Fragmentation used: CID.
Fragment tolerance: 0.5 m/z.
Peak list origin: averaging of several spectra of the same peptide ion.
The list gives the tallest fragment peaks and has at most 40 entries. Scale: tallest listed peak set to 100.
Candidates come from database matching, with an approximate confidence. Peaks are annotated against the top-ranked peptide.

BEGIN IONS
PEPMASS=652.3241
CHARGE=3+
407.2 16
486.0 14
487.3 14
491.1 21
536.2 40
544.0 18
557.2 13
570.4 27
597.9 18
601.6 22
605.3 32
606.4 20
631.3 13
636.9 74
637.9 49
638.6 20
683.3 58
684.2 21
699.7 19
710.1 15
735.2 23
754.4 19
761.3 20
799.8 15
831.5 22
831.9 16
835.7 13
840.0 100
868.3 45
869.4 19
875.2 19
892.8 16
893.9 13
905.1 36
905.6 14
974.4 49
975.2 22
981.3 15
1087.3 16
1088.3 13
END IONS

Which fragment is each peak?
407.2 [y3 +LM(ox)K] | 536.2 [y4 +E] | 683.3 [y5 +F] | 754.4 [y6 +A] | 868.3 [y7 +N] | 597.9 [y11^2+] | 699.7 [y13^2+ +GF] | 735.2 [y14^2+ +A] | 799.8 [y15^2+ +E] | 835.7 [y16^2+ +A] | 892.8 [y17^2+ +D] | 557.2 [b6] | 761.3 [b8 +GF] | 875.2 [b10 +GG] | 974.4 [b11 +V] | 636.9 [b14^2+ +LNA] | 831.5 [b17^2+ +FEL] | 905.1 [b18^2+ +M(ox)] | 684.2 [y5 M+1] | 869.4 [y7 M+1]

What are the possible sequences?
VADAEAGFGGVLNAFELM(ox)K
Estimated probability: 99%

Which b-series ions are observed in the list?
b6, b8, b10, b11, b14, b17 and b18.

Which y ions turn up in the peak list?
y3, y4, y5, y6, y7, y11, y13, y14, y15, y16 and y17.